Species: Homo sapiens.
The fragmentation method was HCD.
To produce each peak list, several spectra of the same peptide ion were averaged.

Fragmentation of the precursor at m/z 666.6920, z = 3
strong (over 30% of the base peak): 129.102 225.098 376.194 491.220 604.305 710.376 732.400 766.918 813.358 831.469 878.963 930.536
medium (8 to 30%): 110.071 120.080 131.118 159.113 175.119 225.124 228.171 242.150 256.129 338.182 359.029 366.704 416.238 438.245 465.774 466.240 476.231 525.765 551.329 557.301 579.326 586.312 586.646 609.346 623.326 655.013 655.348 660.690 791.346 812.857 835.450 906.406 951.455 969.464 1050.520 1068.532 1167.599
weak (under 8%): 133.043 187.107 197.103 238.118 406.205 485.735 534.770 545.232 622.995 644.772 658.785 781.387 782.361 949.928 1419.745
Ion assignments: 175.119 -> y1 +R, 376.194 -> y3 +NS, 491.220 -> y4 +D, 604.305 -> y5 +L, 732.400 -> y6 +K, 366.704 -> y6^2+, 831.469 -> y7 +V, 416.238 -> y7^2+, 930.536 -> y8 +V, 465.774 -> y8^2+, 609.346 -> y11^2+ +TSV, 1419.745 -> y13 +SD, 710.376 -> y13^2+, 766.918 -> y14^2+ +I, 835.450 -> y15^2+ +H, 557.301 -> y15^3+, 878.963 -> y16^2+ +S, 586.312 -> y16^3+, 242.150 -> b2 +LQ, 466.240 -> b4 +SH, 579.326 -> b5 +I, 781.387 -> b7 +SD, 969.464 -> b9 +TS, 1068.532 -> b10 +V, 534.770 -> b10^2+, 1167.599 -> b11 +V, 225.124 -> b2-NH3, 951.455 -> b9-H2O, 476.231 -> b9-H2O^2+, 1050.520 -> b10-H2O, 525.765 -> b10-H2O^2+, 438.245 -> a4, 551.329 -> a5, 660.690 -> precursor-H2O^3+, 159.113 -> int. SV-CO, 187.107 -> int. SV, 197.103 -> int. SH-CO, 225.098 -> int. SH, 228.171 -> int. VK, 338.182 -> int. SHI, 110.071 -> imm. H, 586.646 -> y16^3+ isotope
Best hit: LQSHISDTSVVVKLDNSR
Confidence in the match: 0.99
Intensity explained: 79%
Bonds covered: 13 of 17
Residues the ladder does not order: L1-Q2, S6-D7, T8-S9, N16-S17